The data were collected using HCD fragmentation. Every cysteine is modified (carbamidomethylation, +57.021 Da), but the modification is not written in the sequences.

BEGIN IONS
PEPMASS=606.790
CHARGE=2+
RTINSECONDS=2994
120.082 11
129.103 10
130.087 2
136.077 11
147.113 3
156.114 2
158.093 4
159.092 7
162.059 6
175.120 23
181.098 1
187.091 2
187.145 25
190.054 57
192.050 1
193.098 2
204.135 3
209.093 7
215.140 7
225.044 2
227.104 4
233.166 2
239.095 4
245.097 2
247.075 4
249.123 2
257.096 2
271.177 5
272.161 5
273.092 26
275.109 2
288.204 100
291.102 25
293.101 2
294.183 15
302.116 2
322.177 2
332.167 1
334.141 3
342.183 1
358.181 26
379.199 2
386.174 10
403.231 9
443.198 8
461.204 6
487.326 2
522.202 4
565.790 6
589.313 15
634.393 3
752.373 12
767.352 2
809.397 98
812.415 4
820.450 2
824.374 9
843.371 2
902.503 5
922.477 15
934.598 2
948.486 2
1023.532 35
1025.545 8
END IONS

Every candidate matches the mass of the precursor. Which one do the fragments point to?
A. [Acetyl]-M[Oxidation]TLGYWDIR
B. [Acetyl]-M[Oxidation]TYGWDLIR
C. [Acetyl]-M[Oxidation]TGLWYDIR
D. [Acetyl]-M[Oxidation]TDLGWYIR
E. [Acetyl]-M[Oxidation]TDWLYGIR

A. Matched ions (b and y): 11 for A, 6 for B, 9 for C, 6 for D and 6 for E.

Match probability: 0.90
Fragment annotation: 136.077 (Y immonium); 158.093 (y1-NH3); 159.092 (W immonium); 162.059 (a1); 175.120 (y1); 187.145 (internal TL-CO); 190.054 (b1); 215.140 (internal TL); 227.104 (b2-CH4SO); 271.177 (y2-NH3); 272.161 (internal TLG); 273.092 (b2-H2O); 288.204 (y2); 291.102 (b2); 302.116 (internal WD); 386.174 (b3-H2O); 403.231 (y3); 443.198 (b4-H2O); 461.204 (b4); 522.202 (internal GYWD); 589.313 (y4); 752.373 (y5); 809.397 (y6); 922.477 (y7); 1023.532 (y8)